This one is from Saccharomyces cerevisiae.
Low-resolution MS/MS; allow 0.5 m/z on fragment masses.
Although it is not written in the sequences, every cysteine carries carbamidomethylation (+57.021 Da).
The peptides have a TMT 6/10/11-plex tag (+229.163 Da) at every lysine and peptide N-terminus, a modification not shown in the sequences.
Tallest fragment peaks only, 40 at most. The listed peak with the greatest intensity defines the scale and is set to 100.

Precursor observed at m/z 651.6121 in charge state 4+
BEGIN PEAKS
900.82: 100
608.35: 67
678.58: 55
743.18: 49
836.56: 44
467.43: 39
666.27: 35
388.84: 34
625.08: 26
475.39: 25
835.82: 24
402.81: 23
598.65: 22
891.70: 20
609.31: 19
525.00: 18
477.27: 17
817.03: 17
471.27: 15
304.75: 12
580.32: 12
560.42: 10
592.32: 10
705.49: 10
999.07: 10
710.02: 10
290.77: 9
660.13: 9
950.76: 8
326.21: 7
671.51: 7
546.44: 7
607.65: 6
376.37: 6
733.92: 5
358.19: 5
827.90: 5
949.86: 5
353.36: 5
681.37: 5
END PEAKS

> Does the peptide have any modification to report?
No, none.

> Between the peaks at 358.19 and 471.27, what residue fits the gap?
A gap of 113.08 fits leucine or isoleucine (L/I), residue mass 113.08.

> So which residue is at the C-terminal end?
K, that is, lysine.

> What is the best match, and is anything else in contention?
QLHPVEWECFVKDTK
Assignment confidence: near certain

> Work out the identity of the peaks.
y1 (376.37), y2 (477.27), y3 (592.32), y4(2+) (475.39), y5(2+) (525.00), y6(2+) (598.65), y7(2+) (678.58), y8(2+) (743.18), y9(2+) (835.82), y10(2+) (900.82), y11(2+) (949.86), y12(3+) (666.27), b1 (358.19), b2 (471.27), b3 (608.35), b3(2+) (304.75), b4 (705.49), b4(2+) (353.36), b5(2+) (402.81), b6(2+) (467.43), b7(2+) (560.42), b8(2+) (625.08), b11(2+) (827.90), b13(3+) (710.02), y8-H2O(2+) (733.92), a3 (580.32), b3 isotope (609.31)

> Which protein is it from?
1,3-beta-glucan synthase component FKS1 (FKS1, P38631), residues 878 to 892.

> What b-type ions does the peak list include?
b1, b2, b3, b4, b5, b6, b7, b8, b11 and b13.

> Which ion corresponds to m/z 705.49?
What appears at m/z 705.49 is b4, namely the first 4 residues (QLHP), charge 1+.

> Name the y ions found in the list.
y1, y2, y3, y4, y5, y6, y7, y8, y9, y10, y11 and y12.